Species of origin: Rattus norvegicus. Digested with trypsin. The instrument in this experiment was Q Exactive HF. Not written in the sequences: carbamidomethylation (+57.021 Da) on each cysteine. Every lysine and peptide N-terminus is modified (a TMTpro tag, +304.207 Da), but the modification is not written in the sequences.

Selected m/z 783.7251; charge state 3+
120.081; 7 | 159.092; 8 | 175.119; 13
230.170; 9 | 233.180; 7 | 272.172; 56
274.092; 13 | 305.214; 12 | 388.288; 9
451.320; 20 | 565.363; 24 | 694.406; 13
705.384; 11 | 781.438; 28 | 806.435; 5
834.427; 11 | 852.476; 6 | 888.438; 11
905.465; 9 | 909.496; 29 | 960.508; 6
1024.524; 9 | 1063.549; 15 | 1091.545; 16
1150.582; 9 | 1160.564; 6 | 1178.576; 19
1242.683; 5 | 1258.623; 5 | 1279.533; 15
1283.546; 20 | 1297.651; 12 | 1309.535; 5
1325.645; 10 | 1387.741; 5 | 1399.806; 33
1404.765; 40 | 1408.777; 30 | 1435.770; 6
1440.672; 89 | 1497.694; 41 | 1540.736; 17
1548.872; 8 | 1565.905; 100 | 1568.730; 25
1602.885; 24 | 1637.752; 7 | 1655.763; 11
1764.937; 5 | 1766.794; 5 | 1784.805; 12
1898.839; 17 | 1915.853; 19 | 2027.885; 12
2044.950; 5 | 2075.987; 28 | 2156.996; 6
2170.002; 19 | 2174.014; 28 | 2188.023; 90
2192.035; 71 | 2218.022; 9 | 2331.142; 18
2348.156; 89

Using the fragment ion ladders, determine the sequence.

Neutral mass 2348.153 Da (precursor m/z 783.7251, 3+).

The y series is read from the C-terminus and starts from water plus a proton (19.018):
y1 451.320: +432.302 = K(+304.21)
y2 565.363: +114.043 = N
y3 694.406: +129.043 = E
y4 781.438: +87.032 = S
y5 852.476: +71.038 = A
y6 909.496: +57.020 = G
y7 1024.524: +115.028 = D
y9 1258.623: +234.099 = a gap that fits A + Y, or F + S, or H + P (order open)
Last y ion to MH+: 1090.54 = a gap, left open

b series, N-terminal end first, starting from the mass of a proton (1.007):
b(n) 705.384: +704.377 = a gap, left open
b(n) 834.427: +129.043 = E
b(n) 905.465: +71.038 = A
b(n) 1091.545: +186.080 = W
b(n) 1178.576: +87.031 = S
b(n) 1325.645: +147.069 = F
b(n) 1440.672: +115.027 = D
b(n) 1497.694: +57.022 = G
b(n) 1568.730: +71.036 = A
b(n) 1655.763: +87.033 = S
b(n) 1784.805: +129.042 = E
b(n) 1898.839: +114.034 = N
From the end of the b ladder to the whole peptide (MH+, less water): 432.31 = K(+304.21)

So far the sequence reads {704.377}EAWSFDGASENK, with masses in place of the unread parts.

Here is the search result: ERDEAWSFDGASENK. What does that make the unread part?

704.377 Da is (tmtpro)-ERD, whose residues add up to 704.378.
Its calculated mass is 2348.153 Da, and the precursor gives 2348.153.

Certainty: high
Fragment matches: 1440.672 b(9)+, 1497.694 b(10)+, 909.496 y(6)+, 781.438 y(4)+, 1568.730 b(11)+, 565.363 y(2)+, 451.320 y(1)+, 1178.576 b(7)+, 1540.736 a(11)+, 1898.839 b(14)+, 1091.545 b(6)+, 1063.549 a(6)+, 694.406 y(3)+, 305.214 intact tag, 1784.805 b(13)+, 1297.651 a(8)+, 1655.763 b(12)+, 834.427 b(4)+, 888.438 b(5)-NH3+, 705.384 b(3)+, 1325.645 b(8)+, 1150.582 a(7)+, 1024.524 y(7)+, 905.465 b(5)+, 159.092 imm W, 120.081 imm F, 1637.752 b(12)-H2O+, 1160.564 b(7)-H2O+, 852.476 y(5)+, 1258.623 y(9)+, 1766.794 b(13)-H2O+, 806.435 a(4)+